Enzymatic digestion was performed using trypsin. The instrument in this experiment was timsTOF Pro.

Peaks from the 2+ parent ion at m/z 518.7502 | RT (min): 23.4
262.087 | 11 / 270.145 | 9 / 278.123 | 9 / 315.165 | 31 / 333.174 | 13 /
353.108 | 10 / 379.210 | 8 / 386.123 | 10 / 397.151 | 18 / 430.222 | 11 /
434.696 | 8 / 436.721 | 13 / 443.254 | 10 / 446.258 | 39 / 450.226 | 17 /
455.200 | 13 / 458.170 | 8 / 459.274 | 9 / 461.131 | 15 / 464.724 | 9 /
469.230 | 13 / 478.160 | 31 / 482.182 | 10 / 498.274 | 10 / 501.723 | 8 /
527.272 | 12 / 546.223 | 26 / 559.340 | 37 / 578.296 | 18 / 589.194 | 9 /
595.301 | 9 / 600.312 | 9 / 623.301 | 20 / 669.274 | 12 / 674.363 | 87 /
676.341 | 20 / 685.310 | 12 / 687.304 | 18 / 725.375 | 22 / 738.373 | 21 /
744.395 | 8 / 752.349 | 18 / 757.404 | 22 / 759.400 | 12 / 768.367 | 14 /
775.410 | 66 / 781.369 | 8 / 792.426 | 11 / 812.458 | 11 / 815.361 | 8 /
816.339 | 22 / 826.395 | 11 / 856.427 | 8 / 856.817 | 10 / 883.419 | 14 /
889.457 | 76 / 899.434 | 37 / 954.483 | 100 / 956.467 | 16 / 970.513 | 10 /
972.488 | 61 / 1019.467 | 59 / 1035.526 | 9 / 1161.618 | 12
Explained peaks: 262.087 b2 | 315.165 y3-H2O | 333.174 y3 | 379.210 y7-H2O^2 | 436.721 y8-NH3^2 | 446.258 y4 | 461.131 b4-NH3 | 478.160 b4 | 559.340 y5 | 674.363 y6 | 687.304 b6-NH3 | 757.404 y7-H2O | 775.410 y7 | 815.361 b7-H2O | 816.339 b7-NH3 | 889.457 y8
Peptide: M[Oxidation]NTDILEGK - very high
Elemental formula: C42H73N11O17S | Calculated mass: 1035.4907 Da | Backbone bonds with an ion: 6 of 8 | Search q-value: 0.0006 | Observed mass: 1035.486 Da | Order not shown by the fragments: E7-K9